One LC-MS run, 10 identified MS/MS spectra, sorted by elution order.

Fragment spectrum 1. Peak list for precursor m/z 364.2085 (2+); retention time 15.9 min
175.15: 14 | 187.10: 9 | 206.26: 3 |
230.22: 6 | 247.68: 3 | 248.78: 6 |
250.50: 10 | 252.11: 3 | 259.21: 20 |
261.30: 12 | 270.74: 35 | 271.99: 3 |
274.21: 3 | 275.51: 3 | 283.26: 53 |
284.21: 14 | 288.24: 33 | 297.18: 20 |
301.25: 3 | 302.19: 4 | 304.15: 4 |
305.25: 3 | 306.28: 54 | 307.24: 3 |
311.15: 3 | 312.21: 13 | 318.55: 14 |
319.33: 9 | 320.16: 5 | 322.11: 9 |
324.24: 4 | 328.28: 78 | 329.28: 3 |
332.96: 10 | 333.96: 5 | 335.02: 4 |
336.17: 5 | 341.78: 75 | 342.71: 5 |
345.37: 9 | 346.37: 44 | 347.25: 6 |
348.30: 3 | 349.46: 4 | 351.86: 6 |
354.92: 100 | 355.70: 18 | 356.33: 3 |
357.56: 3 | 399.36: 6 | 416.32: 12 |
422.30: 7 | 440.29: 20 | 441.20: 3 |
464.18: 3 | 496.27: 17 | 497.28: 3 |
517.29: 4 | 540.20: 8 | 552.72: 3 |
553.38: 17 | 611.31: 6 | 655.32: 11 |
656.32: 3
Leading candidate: ADPGVIR
Confidence in the match: probable, 90%
Molecular formula: C31H54N10O10
Bond coverage: 4 of 6
Source protein: Diadenylate cyclase (dacZ, D4GZM5)
Residues: 121-127
Organism: Haloferax volcanii
Interpreted peaks: 175.15 = y(1) | 187.10 = b(2) | 284.21 = b(3) | 288.24 = y(2) | 354.92 = parent-H2O 2+ | 422.30 = b(5)-H2O | 440.29 = b(5) | 441.20 = b(5) M+1 | 553.38 = b(6)

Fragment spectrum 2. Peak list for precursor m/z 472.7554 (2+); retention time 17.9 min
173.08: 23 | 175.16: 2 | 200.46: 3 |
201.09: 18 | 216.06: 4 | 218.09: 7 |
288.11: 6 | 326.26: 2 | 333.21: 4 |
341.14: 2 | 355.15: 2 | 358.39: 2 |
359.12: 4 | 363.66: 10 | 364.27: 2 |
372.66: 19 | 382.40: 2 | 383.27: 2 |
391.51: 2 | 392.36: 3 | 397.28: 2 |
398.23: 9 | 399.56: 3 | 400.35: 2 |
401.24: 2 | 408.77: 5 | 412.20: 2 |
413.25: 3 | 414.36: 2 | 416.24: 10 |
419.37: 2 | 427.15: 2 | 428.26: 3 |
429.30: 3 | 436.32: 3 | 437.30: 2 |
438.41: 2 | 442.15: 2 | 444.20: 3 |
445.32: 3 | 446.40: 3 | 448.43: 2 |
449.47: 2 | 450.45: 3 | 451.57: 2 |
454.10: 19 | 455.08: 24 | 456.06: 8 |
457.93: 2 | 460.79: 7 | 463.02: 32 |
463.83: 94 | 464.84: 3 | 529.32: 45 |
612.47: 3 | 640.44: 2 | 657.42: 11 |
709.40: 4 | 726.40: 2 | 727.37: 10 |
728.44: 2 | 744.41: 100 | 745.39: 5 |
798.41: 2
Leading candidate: SLSQPVDAK
Confidence in the match: confident, 99%
Molecular formula: C40H69N11O15
Bond coverage: 6 of 8
Source protein: Translation initiation factor 5A (eif5a, A0A8T5CTH5)
Residues: 56-64
Organism: Haloferax volcanii
Interpreted peaks: 173.08 = a(2) | 201.09 = b(2) | 218.09 = y(2) | 288.11 = b(3) | 333.21 = y(3) | 363.66 = y(7)-H2O 2+ | 372.66 = y(7) 2+ | 398.23 = b(4)-H2O | 416.24 = b(4) | 463.83 = parent-H2O 2+ | 529.32 = y(5) | 612.47 = b(6) | 657.42 = y(6) | 709.40 = b(7)-H2O | 726.40 = y(7)-H2O | 727.37 = b(7) | 728.44 = b(7) M+1 | 744.41 = y(7) | 745.39 = y(7) M+1 | 798.41 = b(8)

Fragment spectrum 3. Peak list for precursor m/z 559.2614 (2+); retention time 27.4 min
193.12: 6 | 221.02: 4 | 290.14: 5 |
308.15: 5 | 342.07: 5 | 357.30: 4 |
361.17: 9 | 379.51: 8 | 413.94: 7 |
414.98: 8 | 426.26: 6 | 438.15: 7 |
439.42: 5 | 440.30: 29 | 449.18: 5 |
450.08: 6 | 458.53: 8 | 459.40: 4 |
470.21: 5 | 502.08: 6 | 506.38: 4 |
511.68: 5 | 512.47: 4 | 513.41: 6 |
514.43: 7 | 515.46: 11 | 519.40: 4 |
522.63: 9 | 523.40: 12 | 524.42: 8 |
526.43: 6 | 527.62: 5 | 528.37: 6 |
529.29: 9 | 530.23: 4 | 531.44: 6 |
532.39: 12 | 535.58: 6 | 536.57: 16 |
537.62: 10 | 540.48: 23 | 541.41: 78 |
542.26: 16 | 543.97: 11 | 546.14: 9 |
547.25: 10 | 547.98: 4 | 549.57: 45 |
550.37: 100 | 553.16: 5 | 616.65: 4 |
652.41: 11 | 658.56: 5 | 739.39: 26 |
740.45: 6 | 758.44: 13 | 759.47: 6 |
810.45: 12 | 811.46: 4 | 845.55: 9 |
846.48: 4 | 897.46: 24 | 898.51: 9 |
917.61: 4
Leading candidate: GYSASVDYQK
Confidence in the match: confident, 99%
Molecular formula: C49H72N12O18
Bond coverage: 5 of 9
Source protein: Lrp/AsnC family transcriptional regulator (FQA18_06085, A0A558GCN2)
Residues: 55-64
Organism: Haloferax volcanii
Interpreted peaks: 193.12 = a(2) | 290.14 = b(3)-H2O | 308.15 = b(3) | 361.17 = b(4)-H2O | 440.30 = y(8)-H2O 2+ | 547.25 = b(6)-H2O | 550.37 = parent-H2O 2+ | 553.16 = y(4) | 652.41 = y(5) | 739.39 = y(6) | 740.45 = y(6) M+1 | 810.45 = y(7) | 811.46 = y(7) M+1 | 897.46 = y(8) | 898.51 = y(8) M+1

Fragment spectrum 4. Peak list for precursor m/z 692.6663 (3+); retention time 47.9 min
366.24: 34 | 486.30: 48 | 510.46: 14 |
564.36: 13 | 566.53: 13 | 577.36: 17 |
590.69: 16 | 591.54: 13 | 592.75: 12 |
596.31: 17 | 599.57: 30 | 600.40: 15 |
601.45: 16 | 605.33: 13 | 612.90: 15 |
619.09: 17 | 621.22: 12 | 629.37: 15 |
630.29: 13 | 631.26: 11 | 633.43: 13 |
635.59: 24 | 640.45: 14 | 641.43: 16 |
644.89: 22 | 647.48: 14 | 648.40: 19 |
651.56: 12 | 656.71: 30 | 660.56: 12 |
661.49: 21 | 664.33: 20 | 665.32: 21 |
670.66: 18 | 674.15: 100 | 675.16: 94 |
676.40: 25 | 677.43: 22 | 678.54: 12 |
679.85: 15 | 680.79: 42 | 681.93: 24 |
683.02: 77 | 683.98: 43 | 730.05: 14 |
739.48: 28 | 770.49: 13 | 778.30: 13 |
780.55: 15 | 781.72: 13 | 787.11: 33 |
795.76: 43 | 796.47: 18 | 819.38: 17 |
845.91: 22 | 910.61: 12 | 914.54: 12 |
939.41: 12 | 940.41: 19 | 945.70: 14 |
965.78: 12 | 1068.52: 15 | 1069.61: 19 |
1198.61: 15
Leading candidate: DALDAGHTSYTSSNGIPELK
Confidence in the match: confident, 99%
Molecular formula: C88H138N24O34
Bond coverage: 6 of 19
Interpreted peaks: 486.30 = b(5) or y(4) | 599.57 = y(5) | 600.40 = y(5) M+1 | 648.40 = y(12) 2+ | 656.71 = y(6) | 739.48 = b(15) 2+ | 770.49 = y(7) | 787.11 = b(16)-H2O 2+ or y(15)-H2O 2+ | 795.76 = y(15) 2+ or b(16) 2+ | 945.70 = y(18) 2+ | 965.78 = b(19) 2+

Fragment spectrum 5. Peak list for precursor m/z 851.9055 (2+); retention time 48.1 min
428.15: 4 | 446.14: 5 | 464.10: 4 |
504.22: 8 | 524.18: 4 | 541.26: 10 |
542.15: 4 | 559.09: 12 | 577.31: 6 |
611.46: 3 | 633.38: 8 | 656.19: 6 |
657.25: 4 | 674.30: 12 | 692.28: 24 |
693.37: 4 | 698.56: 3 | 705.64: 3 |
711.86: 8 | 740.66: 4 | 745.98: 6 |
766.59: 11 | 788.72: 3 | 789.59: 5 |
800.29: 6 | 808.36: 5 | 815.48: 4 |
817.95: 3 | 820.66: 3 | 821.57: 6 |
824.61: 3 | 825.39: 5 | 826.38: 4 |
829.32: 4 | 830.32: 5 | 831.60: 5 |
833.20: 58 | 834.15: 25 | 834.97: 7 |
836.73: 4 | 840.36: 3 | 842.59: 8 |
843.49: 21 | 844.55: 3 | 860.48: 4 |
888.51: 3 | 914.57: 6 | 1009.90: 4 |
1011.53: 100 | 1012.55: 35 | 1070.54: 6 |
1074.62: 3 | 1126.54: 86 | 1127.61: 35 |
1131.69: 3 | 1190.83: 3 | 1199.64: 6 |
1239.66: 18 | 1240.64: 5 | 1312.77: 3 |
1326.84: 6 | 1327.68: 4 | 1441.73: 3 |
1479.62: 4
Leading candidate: SSDSSIDPAPIELEDK
Confidence in the match: confident, 99%
Molecular formula: C71H115N17O31
Bond coverage: 10 of 15
Source protein: Glycine zipper family protein (JK351_18780, A0A8T5C5V1)
Residues: 37-52
Organism: Haloferax volcanii
Interpreted peaks: 446.14 = b(5)-H2O | 464.10 = b(5) | 504.22 = y(4) | 577.31 = b(6) | 633.38 = y(5) | 674.30 = b(7)-H2O | 692.28 = b(7) | 693.37 = b(7) M+1 | 825.39 = y(7)-H2O | 843.49 = y(7) | 844.55 = y(7) M+1 | 860.48 = b(9) | 914.57 = y(8) | 1011.53 = y(9) | 1012.55 = y(9) M+1 | 1070.54 = b(11) | 1126.54 = y(10) | 1127.61 = y(10) M+1 | 1199.64 = b(12) | 1239.66 = y(11) | 1240.64 = y(11) M+1 | 1312.77 = b(13) | 1326.84 = y(12) | 1327.68 = y(12) M+1 | 1441.73 = b(14)

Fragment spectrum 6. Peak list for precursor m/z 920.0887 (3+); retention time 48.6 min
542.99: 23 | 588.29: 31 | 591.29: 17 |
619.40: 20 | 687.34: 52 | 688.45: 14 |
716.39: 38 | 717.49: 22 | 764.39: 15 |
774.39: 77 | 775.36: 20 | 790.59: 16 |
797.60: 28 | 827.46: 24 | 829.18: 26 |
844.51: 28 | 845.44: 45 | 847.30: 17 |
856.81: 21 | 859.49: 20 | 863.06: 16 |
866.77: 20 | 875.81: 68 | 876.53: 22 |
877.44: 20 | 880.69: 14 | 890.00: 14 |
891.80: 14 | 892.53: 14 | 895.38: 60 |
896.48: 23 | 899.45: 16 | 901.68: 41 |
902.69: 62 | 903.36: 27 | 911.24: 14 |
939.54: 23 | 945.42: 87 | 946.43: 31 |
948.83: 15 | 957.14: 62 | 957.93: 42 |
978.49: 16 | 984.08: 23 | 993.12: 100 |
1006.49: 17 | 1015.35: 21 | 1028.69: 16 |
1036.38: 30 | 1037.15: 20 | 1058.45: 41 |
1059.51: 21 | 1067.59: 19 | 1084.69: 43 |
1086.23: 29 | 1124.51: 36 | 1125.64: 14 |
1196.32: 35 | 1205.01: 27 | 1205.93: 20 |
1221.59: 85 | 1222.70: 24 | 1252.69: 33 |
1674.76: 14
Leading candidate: M(ox)DSPPSTDPAASALDSDPAAASPSASGLR
Confidence in the match: probable, 90%
Molecular formula: C112H180N32O47S
Bond coverage: 7 of 28
Interpreted peaks: 542.99 = y(12) 2+ | 687.34 = y(7) | 688.45 = y(7) M+1 | 774.39 = y(8) | 775.36 = y(8) M+1 | 827.46 = y(9)-H2O | 845.44 = y(9) | 847.30 = b(8) | 984.08 = b(21)-H2O 2+ | 993.12 = b(21) 2+ | 1015.35 = b(10) | 1036.38 = b(22) 2+ | 1058.45 = a(11) | 1067.59 = y(12)-NH3 | 1084.69 = y(12) | 1205.01 = y(26) 2+ | 1674.76 = b(17)

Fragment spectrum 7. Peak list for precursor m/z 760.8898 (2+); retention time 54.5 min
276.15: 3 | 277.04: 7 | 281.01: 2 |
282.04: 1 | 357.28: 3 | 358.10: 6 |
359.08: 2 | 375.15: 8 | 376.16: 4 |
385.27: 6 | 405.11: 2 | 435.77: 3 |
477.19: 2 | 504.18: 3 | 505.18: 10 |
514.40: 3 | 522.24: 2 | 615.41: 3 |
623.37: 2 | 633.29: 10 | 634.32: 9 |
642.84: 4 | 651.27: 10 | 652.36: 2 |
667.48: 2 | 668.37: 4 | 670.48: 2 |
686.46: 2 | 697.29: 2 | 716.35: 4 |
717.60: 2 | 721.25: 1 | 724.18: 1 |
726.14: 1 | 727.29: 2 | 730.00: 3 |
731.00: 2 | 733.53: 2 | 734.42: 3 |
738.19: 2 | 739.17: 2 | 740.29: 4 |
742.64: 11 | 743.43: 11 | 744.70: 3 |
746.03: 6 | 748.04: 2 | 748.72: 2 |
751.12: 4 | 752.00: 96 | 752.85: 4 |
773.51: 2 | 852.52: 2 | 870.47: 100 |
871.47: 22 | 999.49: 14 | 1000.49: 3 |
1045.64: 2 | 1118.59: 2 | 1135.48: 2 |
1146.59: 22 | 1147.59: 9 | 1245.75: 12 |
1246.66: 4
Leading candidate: QFVFEPGTTEPLR
Confidence in the match: confident, 99%
Molecular formula: C70H105N17O21
Bond coverage: 9 of 12
Interpreted peaks: 276.15 = b(2) | 357.28 = b(3)-H2O | 358.10 = b(3)-NH3 | 359.08 = b(3)-NH3 M+1 | 375.15 = b(3) | 385.27 = y(3) | 435.77 = y(8) 2+ | 504.18 = b(4)-H2O | 505.18 = b(4)-NH3 | 514.40 = y(4) | 615.41 = y(5) | 633.29 = b(5)-H2O | 651.27 = b(5) | 652.36 = b(5) M+1 | 716.35 = y(6) | 752.00 = parent-H2O 2+ | 773.51 = y(7) | 870.47 = y(8) | 871.47 = y(8) M+1 | 999.49 = y(9) | 1000.49 = y(9) M+1 | 1146.59 = y(10) | 1147.59 = y(10) M+1 | 1245.75 = y(11) | 1246.66 = y(11) M+1

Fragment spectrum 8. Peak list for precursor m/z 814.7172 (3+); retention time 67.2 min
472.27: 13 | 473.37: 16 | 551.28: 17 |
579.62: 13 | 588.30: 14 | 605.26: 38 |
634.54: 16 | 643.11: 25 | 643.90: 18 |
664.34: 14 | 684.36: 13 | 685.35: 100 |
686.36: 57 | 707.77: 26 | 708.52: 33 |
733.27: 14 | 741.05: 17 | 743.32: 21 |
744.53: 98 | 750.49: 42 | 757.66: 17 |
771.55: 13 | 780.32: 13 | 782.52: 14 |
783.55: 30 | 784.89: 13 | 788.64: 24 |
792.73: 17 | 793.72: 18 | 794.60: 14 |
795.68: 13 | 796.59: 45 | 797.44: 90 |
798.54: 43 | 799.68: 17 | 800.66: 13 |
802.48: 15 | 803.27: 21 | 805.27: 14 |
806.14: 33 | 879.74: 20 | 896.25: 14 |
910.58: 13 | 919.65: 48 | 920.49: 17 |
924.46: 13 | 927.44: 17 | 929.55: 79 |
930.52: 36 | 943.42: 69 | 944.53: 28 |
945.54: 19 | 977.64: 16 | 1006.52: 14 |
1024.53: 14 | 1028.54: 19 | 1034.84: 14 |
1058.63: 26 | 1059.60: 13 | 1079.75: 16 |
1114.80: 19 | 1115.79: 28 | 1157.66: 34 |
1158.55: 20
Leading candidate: FNLDDPQIDVQEVDEPDLNAR
Confidence in the match: confident, 99%
Molecular formula: C104H160N28O40
Bond coverage: 8 of 20
Source protein: Small ribosomal subunit protein uS3 (rps3, A0A8T5CAT6)
Residues: 73-93
Organism: Haloferax volcanii
Interpreted peaks: 473.37 = y(4) | 579.62 = y(10) 2+ or b(10) 2+ | 588.30 = y(5) or b(5)-NH3 | 605.26 = b(5) | 634.54 = b(11)-H2O 2+ or y(11)-H2O 2+ | 685.35 = y(6) | 686.36 = y(6) M+1 | 750.49 = y(13) 2+ | 757.66 = b(13) 2+ | 806.14 = b(14)-H2O 2+ | 879.74 = b(15) 2+ | 919.65 = y(16) 2+ | 929.55 = y(8) | 930.52 = y(8) M+1 | 943.42 = b(8) | 944.53 = b(8) M+1 | 1028.54 = y(9) | 1034.84 = y(18) 2+ | 1058.63 = b(9) | 1059.60 = b(9) M+1 | 1157.66 = y(10) or b(10)

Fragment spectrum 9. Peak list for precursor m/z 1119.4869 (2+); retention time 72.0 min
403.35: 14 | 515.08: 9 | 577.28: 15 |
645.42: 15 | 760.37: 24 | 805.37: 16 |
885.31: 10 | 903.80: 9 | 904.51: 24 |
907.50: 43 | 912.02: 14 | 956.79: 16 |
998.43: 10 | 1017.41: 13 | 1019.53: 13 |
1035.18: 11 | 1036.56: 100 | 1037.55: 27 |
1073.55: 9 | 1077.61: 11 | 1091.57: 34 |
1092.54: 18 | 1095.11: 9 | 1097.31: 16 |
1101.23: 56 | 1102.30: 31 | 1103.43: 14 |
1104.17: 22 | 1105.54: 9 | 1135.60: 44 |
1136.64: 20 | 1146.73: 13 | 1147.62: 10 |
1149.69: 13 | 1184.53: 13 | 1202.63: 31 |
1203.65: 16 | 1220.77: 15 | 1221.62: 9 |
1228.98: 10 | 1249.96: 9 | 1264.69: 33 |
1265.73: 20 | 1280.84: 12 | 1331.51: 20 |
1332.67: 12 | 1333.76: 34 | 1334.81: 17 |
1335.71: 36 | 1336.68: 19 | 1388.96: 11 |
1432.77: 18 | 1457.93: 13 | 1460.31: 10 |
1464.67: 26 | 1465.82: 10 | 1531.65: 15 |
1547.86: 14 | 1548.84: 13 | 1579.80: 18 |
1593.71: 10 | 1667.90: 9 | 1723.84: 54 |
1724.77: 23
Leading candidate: GADGDVGSDEAEVEFDELVER
Confidence in the match: confident, 99%
Molecular formula: C92H140N24O41
Bond coverage: 12 of 20
Source protein: Cobaltochelatase subunit CobN (cobN, A0A8T5CIJ4)
Residues: 661-681
Organism: Haloferax volcanii
Interpreted peaks: 403.35 = y(3) | 645.42 = y(5) | 760.37 = y(6) | 885.31 = b(10)-H2O | 907.50 = y(7) | 912.02 = y(16) 2+ | 1019.53 = y(8)-NH3 | 1036.56 = y(8) | 1037.55 = y(8) M+1 | 1135.60 = y(9) | 1136.64 = y(9) M+1 | 1184.53 = b(13)-H2O | 1202.63 = b(13) | 1203.65 = b(13) M+1 | 1264.69 = y(10) | 1265.73 = y(10) M+1 | 1331.51 = b(14) | 1332.67 = b(14) M+1 | 1335.71 = y(11) | 1336.68 = y(11) M+1 | 1464.67 = y(12) | 1465.82 = y(12) M+1 | 1579.80 = y(13) | 1593.71 = b(16) | 1723.84 = y(15) | 1724.77 = y(15) M+1

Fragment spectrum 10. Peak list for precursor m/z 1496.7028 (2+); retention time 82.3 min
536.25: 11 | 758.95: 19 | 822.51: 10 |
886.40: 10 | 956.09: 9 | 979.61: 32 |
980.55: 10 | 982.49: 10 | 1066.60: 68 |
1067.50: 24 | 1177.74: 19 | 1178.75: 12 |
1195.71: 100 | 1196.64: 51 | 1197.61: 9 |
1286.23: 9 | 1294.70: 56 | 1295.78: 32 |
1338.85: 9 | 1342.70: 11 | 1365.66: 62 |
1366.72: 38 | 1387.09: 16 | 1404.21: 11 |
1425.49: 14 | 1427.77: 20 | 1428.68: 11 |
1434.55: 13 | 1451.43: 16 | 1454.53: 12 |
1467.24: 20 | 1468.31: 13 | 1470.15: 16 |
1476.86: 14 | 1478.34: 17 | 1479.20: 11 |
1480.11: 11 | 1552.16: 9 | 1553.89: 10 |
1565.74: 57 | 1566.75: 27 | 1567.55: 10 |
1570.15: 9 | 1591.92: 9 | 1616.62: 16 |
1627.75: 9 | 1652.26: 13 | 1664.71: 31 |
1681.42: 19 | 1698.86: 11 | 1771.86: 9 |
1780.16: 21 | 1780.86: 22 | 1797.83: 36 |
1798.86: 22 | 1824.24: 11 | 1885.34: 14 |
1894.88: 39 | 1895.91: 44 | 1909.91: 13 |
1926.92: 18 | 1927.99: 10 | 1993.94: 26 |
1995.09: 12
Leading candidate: IEQGDDVEIVDDVAEAVESGQEEFTIR
Confidence in the match: probable, 90%
Molecular formula: C126H198N32O52
Bond coverage: 11 of 26
Source protein: Aconitate hydratase (JK351_12375, A0A8T5CD12)
Residues: 585-611
Organism: Haloferax volcanii
Interpreted peaks: 536.25 = y(4) | 886.40 = b(8) | 979.61 = y(8) | 980.55 = y(8) M+1 | 982.49 = b(9)-NH3 | 1066.60 = y(9) | 1067.50 = y(9) M+1 | 1195.71 = y(10) | 1196.64 = y(10) M+1 | 1294.70 = y(11) | 1295.78 = y(11) M+1 | 1365.66 = y(12) | 1366.72 = y(12) M+1 | 1427.77 = b(13) | 1428.68 = b(13) M+1 | 1565.74 = y(14) | 1566.75 = y(14) M+1 | 1627.75 = b(15) | 1664.71 = y(15) | 1698.86 = b(16) | 1780.86 = b(17)-NH3 | 1797.83 = b(17) | 1798.86 = b(17) M+1 | 1894.88 = y(17) | 1895.91 = y(17) M+1 | 1909.91 = b(18)-NH3 | 1926.92 = b(18) | 1927.99 = b(18) M+1 | 1993.94 = y(18) | 1995.09 = y(18) M+1

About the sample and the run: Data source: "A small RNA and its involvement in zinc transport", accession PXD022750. This sample is of Haloferax volcanii origin. Conditions of this sample: strain: H66; genotype: wild type; material: cells; extract: cytosolic fraction; medium: Hv-Ca medium with uracil; time: exponential phase (OD650 0.6-0.74). Protein cleavage by trypsin. Peptides were fragmented with CID and the spectra were recorded on LTQ Orbitrap Velos. The fragment scans are low resolution (about ±0.5 m/z).